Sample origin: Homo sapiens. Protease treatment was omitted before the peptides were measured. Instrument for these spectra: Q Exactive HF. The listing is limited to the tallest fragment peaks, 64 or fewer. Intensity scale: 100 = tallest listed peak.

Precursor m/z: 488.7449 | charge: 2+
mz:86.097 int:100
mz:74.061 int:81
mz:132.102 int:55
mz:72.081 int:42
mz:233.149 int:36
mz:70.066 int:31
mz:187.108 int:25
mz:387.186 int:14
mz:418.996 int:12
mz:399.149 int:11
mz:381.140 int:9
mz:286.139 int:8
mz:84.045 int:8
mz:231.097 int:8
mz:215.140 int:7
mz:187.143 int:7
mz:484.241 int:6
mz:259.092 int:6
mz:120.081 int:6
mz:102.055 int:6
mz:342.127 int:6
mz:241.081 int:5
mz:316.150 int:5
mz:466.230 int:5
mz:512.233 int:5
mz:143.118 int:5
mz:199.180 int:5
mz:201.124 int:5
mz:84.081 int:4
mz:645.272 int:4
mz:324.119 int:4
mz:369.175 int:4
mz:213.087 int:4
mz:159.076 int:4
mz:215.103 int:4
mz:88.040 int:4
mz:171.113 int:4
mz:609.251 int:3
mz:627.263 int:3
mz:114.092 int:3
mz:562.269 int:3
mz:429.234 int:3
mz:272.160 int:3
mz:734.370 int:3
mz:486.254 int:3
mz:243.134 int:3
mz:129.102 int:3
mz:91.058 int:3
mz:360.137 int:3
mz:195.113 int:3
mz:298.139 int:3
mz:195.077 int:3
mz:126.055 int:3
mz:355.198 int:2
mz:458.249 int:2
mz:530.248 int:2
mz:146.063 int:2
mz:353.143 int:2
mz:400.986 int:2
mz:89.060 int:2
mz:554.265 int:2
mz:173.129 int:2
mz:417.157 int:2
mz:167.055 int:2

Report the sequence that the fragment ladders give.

With m/z 488.7449 and charge 2+, the precursor has a neutral mass of 975.475 Da.

The b-ion series, read from the N-terminus, with a start of 1.007 (one proton):
b2 259.092: +258.085 = a mass that would fit E + E
b3 360.137: +101.045 = T
b4 417.157: +57.020 = G
b5 530.248: +113.091 = L/I
b6 645.272: +115.024 = D
Going from the last b ion to the whole peptide (MH+ minus water): 313.20 = a gap that this step does not resolve

Result: <gap 258.085>TGLD<gap 313.20>, incomplete where a mass is shown. Read L as L or I.

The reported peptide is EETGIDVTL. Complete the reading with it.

The gap of 258.085 is EE, calculated 258.085.
The gap of 313.20 is VTL, calculated 313.200.
Calculated mass 975.476 Da; observed 975.475 Da.

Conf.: 99%
Explained peaks:
132.10,y1
233.15,y2
259.09,b2
360.14,b3
417.16,b4
530.25,b5
645.27,b6
114.09,y1-18
215.14,y2-18
429.23,y4-18
241.08,b2-18
342.13,b3-18
399.15,b4-18
512.23,b5-18
627.26,b6-18
102.06,a1
231.10,a2
143.12,internal-GI-28
159.08,internal-TG
171.11,internal-GI
173.13,internal-VT-28
187.11,internal-DV-28
201.12,internal-VT
215.10,internal-DV
272.16,internal-TGI
286.14,internal-GID
298.14,internal-DVT-18
316.15,internal-DVT
387.19,internal-TGID
72.08,imm. V
74.06,imm. T
84.05,imm. E-18
86.10,imm. L/I
88.04,imm. D